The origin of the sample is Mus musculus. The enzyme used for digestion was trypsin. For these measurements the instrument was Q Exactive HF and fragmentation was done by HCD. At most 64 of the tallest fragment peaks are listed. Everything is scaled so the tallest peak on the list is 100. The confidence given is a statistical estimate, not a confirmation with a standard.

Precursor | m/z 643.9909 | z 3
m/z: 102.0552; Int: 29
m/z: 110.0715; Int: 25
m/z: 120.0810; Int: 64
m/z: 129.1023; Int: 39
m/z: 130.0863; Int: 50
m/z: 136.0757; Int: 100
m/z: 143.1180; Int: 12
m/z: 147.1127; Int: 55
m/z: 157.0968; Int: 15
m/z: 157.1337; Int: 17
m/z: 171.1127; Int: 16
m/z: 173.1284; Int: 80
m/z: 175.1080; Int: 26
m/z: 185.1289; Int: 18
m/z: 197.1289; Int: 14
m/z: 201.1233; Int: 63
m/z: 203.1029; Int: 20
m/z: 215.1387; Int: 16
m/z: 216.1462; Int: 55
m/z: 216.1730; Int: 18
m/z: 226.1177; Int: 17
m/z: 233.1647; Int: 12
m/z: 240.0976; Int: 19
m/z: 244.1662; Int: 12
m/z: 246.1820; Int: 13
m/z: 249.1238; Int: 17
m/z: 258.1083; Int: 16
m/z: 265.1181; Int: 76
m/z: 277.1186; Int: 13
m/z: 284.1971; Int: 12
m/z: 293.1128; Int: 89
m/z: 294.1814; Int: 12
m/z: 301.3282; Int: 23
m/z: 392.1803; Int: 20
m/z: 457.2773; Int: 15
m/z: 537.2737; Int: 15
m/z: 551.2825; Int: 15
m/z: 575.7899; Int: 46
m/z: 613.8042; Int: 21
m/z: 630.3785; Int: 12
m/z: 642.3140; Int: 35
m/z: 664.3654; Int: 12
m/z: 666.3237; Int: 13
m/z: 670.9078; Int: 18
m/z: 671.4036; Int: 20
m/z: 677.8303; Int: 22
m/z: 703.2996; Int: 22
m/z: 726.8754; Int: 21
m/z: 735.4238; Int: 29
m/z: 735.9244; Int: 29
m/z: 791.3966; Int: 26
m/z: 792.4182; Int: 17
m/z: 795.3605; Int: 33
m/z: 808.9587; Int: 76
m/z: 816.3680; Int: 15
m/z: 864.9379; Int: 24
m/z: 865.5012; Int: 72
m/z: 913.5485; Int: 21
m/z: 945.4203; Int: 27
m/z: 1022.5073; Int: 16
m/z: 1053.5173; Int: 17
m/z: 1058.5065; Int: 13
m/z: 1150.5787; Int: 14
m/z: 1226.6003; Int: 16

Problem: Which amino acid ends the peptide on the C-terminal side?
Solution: Lysine, symbol K.

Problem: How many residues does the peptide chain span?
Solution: 18 residues long.

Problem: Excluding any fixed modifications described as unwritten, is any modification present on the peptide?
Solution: Modifications to report: none.

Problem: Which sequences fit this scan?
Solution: {"YEVALAGPALELHNCMAK": "99%"}

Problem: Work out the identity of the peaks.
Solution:
147.1127 → y1
703.2996 → y6
945.4203 → y8
1058.5065 → y9
1226.6003 → y11
613.8042 → y11²⁺
642.3140 → y12²⁺
677.8303 → y13²⁺
293.1128 → b2
392.1803 → b3
791.3966 → b15²⁺
129.1023 → y1-H2O
130.0863 → y1-NH3
201.1233 → y2-NH3
265.1181 → a2
226.1177 → internal AGP
284.1971 → internal VAL
102.0552 → immonium E
110.0715 → immonium H
136.0757 → immonium Y